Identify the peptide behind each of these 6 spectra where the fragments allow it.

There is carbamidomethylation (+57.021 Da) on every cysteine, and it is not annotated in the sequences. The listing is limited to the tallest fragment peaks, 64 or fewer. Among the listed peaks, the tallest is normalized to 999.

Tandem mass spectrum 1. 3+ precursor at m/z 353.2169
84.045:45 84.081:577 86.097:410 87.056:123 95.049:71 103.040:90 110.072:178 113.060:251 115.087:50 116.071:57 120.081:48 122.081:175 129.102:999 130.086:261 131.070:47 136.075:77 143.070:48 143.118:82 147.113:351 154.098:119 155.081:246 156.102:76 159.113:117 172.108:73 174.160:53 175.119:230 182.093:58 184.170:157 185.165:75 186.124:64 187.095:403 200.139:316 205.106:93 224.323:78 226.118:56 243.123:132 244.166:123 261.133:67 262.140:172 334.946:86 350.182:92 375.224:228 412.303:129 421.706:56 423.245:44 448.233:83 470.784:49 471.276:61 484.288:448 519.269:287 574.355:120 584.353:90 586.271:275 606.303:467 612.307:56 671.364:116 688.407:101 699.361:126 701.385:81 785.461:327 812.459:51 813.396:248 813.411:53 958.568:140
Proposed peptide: VLRDAKLDK
Probability correct: 99%
Runners-up: none in contention
Order not shown by the fragments: R3-D4, A5-K6
What each peak is: [(147.113, "y1"), (262.140, "y2"), (375.224, "y3"), (574.355, "y5"), (423.245, "y7^2+"), (958.568, "y8"), (484.288, "b4"), (129.102, "y1-18"), (130.086, "y1-17"), (470.784, "y8-18^2+"), (471.276, "y8-17^2+"), (185.165, "a2"), (84.081, "imm(K-17)"), (86.097, "imm(L/I)")]

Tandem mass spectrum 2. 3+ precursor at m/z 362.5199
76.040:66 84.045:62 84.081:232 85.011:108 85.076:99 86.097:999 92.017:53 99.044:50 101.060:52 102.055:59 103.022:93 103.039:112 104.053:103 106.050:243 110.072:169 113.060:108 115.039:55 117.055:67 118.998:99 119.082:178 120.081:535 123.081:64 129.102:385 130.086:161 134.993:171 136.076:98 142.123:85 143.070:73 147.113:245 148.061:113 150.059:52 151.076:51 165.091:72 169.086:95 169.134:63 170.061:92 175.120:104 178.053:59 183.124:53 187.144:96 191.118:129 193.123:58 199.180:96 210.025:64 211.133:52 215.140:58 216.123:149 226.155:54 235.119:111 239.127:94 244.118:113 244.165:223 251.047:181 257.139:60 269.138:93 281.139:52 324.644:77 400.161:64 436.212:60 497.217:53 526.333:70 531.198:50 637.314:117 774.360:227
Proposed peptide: ITPHFDMPK
Probability correct: 99%
Runners-up: none in contention
Protein match: tRNA (uracil(54)-C(5))-methyltransferase (TRM2, P33753) | Order not shown by the fragments: I1-T2, H4-M7
What each peak is: [(147.113, "y1"), (244.165, "y2"), (774.360, "y6"), (436.212, "y7^2+"), (215.140, "b2"), (129.102, "y1-18"), (130.086, "y1-17"), (226.155, "y2-18"), (216.123, "b4-18^2+"), (187.144, "a2"), (400.161, "internal HFD"), (497.217, "internal PHFD"), (84.081, "imm(K-17)"), (86.097, "imm(L/I)"), (104.053, "imm(M)"), (110.072, "imm(H)"), (120.081, "imm(F)")]

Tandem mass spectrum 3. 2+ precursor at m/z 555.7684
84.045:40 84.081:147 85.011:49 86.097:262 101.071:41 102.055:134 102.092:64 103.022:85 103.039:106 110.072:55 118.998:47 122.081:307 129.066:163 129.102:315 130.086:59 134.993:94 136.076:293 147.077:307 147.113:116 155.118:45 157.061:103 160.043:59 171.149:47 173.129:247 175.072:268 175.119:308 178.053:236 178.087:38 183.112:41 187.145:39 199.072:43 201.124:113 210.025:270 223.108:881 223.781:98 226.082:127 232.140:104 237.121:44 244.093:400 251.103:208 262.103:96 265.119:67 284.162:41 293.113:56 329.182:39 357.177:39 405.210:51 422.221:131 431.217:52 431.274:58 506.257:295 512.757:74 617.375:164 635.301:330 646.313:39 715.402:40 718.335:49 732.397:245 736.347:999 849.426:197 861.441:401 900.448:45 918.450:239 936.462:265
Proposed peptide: SSSLTETTER
Probability correct: 99%
Runners-up: none in contention
Protein match: Uncharacterized protein YLR363W-A (YLR363W-A, Q3E747) | Order not shown by the fragments: T8-E9
What each peak is: [(175.119, "y1"), (405.210, "y3"), (506.257, "y4"), (635.301, "y5"), (736.347, "y6"), (849.426, "y7"), (936.462, "y8"), (175.072, "b2"), (262.103, "b3"), (718.335, "y6-18"), (918.450, "y8-18"), (157.061, "b2-18"), (244.093, "b3-18"), (357.177, "b4-18"), (147.077, "a2"), (173.129, "internal SL-28"), (183.112, "internal SL-18"), (201.124, "internal SL"), (431.217, "internal SLTE"), (84.045, "imm(E-18)"), (86.097, "imm(L/I)"), (102.055, "imm(E)")]

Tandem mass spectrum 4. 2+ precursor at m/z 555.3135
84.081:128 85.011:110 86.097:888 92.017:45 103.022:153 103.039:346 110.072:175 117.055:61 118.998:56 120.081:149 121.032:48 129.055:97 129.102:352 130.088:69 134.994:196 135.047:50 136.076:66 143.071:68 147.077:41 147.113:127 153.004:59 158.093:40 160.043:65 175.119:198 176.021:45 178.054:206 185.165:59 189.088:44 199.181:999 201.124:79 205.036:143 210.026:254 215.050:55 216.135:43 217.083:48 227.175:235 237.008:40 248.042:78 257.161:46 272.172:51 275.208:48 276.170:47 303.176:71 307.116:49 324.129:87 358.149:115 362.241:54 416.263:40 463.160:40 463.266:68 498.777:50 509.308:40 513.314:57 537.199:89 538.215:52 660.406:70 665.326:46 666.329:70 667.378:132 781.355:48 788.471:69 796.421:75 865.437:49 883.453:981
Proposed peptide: LISEGTFSKK
Probability correct: 99%
Runners-up: none in contention
Protein match: 2-oxoglutarate dehydrogenase, mitochondrial (KGD1, P20967) | Order not shown by the fragments: G5-T6
What each peak is: [(147.113, "y1"), (275.208, "y2"), (362.241, "y3"), (509.308, "y4"), (667.378, "y6"), (796.421, "y7"), (883.453, "y8"), (498.777, "y9^2+"), (227.175, "b2"), (129.102, "y1-18"), (130.088, "y1-17"), (865.437, "y8-18"), (199.181, "a2"), (189.088, "internal SE-28"), (201.124, "internal IS"), (216.135, "internal SK"), (217.083, "internal SE"), (84.081, "imm(K-17)"), (86.097, "imm(L/I)"), (120.081, "imm(F)")]

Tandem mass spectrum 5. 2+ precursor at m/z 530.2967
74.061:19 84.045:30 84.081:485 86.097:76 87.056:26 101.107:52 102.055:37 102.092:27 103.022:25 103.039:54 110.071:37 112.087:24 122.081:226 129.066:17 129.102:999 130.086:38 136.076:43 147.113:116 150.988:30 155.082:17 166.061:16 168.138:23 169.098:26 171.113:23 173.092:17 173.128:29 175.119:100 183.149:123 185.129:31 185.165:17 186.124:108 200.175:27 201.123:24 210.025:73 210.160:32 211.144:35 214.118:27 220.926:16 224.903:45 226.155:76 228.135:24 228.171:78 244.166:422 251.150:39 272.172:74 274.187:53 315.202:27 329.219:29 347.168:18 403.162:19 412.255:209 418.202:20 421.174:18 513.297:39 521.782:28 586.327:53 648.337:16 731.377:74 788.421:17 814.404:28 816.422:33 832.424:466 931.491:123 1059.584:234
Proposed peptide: KVTSMTPAPK
Probability correct: 99%
Runners-up: none in contention
Protein match: Large ribosomal subunit protein eL36A (RPL36A, P05745) | Order not shown by the fragments: S4-T6
What each peak is: [(147.113, "y1"), (244.166, "y2"), (315.202, "y3"), (412.255, "y4"), (731.377, "y7"), (832.424, "y8"), (931.491, "y9"), (228.171, "b2"), (329.219, "b3"), (648.337, "b6"), (816.422, "b8"), (129.102, "y1-18"), (130.086, "y1-17"), (226.155, "y2-18"), (210.160, "b2-18"), (211.144, "b2-17"), (101.107, "a1"), (200.175, "a2"), (521.782, "parent-17^2+"), (1059.584, "parent"), (421.174, "internal TSMT"), (74.061, "imm(T)"), (84.081, "imm(K-17)")]

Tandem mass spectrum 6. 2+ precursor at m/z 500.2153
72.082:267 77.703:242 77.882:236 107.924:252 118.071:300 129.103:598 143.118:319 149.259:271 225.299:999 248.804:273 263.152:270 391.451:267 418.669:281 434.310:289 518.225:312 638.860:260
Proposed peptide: KM(ox)TDDM(ox)AR
Probability correct: 60%
Runners-up: none in contention
What each peak is: -

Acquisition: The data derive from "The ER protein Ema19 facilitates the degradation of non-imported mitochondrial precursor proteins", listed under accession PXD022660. Species listed for the study: Chlamydomonas reinhardtii and Saccharomyces cerevisiae. Peptides were produced with trypsin as the protease. Source instrument: Q Exactive HF. Fragment peaks have been charge-reduced to 1+ wherever their charge could be determined.